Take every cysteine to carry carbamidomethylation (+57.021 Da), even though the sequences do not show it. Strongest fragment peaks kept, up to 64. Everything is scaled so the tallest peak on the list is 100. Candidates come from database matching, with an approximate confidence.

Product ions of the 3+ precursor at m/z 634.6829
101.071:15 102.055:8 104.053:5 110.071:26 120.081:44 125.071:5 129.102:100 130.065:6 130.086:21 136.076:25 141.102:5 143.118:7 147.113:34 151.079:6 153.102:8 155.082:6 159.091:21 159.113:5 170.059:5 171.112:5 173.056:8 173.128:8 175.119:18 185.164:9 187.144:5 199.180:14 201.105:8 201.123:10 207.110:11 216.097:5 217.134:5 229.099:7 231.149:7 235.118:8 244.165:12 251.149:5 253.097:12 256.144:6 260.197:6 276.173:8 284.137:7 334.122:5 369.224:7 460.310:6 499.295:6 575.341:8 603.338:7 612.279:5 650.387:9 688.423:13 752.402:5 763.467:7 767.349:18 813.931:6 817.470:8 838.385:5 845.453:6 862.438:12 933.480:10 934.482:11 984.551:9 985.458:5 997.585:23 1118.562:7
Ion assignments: 101.071 imm Q; 104.053 imm M; 110.071 imm H; 120.081 imm F; 129.102 y1-H2O; 130.086 y1-NH3; 136.076 imm Y; 147.113 y1; 244.165 y4^2; 276.173 b2; 499.295 y8^2; 650.387 y5; 763.467 y6; 813.931 y14^2; 997.585 y8
Shortlist:
#1 KFPMSQSVPHIYIQVK (strong)
Mods: none; Molecular formula: C89H140N22O22S; Precursor mass error: +1.9 ppm; Intensity explained: 47%; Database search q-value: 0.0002; Taxon: Homo sapiens; Measured neutral mass: 1901.027 Da; Stretches of unproven order: K1-F2, P3-V8, P9-H10, I13-V15

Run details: Sample source (organism): Homo sapiens. Sample details: strain: VCaP; material: prostate cancer cell line. Enzyme: trypsin. Instrument: Q Exactive Plus; fragmentation: HCD.